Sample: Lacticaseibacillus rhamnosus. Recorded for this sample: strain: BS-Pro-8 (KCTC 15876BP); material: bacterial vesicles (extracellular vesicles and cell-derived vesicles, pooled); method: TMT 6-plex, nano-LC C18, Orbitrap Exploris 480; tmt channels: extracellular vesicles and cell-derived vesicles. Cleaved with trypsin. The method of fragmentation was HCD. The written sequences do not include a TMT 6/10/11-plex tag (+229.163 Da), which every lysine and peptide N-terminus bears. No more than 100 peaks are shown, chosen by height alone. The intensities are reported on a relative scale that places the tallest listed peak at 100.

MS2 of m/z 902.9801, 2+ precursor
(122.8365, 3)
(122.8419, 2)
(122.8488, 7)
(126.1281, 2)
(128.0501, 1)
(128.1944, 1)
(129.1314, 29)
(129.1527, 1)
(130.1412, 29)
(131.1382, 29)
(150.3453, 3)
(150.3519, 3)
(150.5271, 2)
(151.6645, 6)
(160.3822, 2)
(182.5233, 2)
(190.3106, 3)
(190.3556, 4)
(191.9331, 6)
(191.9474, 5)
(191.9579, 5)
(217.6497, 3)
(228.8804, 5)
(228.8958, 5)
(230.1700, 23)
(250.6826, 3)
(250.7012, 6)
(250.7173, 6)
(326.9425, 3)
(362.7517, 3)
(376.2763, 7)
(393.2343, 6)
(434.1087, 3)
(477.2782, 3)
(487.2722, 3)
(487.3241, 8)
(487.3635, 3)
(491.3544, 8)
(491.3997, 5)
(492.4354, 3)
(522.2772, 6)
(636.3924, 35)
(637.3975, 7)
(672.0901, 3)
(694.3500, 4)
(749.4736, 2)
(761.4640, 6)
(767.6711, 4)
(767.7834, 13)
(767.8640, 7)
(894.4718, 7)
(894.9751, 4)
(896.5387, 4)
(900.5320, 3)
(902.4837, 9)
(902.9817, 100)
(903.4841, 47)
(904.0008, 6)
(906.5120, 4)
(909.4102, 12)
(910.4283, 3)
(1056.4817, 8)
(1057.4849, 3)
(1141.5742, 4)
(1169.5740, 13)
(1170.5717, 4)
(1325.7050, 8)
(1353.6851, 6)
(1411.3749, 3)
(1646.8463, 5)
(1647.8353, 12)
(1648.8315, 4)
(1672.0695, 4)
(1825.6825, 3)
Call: YETGNDFLPYK
Certainty: almost certain
Also possible: none close
PTMs: only the fixed ones | Molecular formula: C79[13C]8H127N15[15N]2O24 | Protein: EpsG family protein (CYJ91_08890, A0A0J6V1Z0) | Residues: 42-52 | Precursor neutral mass: 1803.946 Da | Order taken from the database: T3-D6, P9-Y10
Peak assignments: 902.9817: precursor++, 903.4841: precursor++ isotope, 636.3924: y3, 130.1412: reporter, 131.1382: reporter, 129.1314: reporter, 230.1700: tag ion, 1169.5740: b8, 909.4102: b6, 1056.4817: b7, 894.4718: precursor-NH3++, 376.2763: y1, 637.3975: y3 isotope, 522.2772: b2, 393.2343: b1, 894.9751: precursor-NH3++ isotope, 1170.5717: b8 isotope, 896.5387: y5, 1141.5742: a8, 1057.4849: b7 isotope, 749.4736: y4, 126.1281: reporter